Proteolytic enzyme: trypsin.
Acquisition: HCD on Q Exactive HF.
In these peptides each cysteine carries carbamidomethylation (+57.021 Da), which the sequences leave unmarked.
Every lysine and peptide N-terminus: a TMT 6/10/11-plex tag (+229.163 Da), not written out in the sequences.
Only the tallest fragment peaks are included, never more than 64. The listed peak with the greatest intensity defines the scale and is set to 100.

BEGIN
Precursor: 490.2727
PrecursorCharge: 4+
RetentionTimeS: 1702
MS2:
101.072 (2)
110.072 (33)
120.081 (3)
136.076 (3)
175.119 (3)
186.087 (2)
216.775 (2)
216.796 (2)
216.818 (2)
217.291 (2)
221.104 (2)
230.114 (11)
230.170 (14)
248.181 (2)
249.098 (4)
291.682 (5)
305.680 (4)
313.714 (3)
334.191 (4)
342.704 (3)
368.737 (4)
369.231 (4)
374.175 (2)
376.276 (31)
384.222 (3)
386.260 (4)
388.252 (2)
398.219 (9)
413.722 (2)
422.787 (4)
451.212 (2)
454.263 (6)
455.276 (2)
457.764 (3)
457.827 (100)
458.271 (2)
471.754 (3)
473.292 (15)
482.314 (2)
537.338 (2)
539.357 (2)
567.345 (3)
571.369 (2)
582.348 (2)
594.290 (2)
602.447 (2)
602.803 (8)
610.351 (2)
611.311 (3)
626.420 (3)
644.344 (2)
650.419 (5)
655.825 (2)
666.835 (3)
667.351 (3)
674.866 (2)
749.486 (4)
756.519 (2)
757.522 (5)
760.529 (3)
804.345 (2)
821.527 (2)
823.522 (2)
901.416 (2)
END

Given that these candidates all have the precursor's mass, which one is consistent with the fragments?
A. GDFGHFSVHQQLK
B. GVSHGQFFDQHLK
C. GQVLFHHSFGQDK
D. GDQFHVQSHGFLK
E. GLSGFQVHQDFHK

Candidate B, GVSHGQFFDQHLK. The b and y ion matches total 1 for A, 13 for B, 1 for C, 1 for D and 1 for E.

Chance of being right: 0.99
Labelled peaks:
101.072 imm. Q
110.072 imm. H
120.081 imm. F
230.170 cleaved tag
305.680 b4 2+
313.714 y3 2+
334.191 b5 2+
369.231 y4-NH3 2+
376.276 y1
386.260 b2
398.219 b6 2+
471.754 b7 2+
473.292 b3
594.290 b9-NH3 2+
602.803 b9 2+
610.351 b4
626.420 y3
666.835 b10 2+
674.866 y9 2+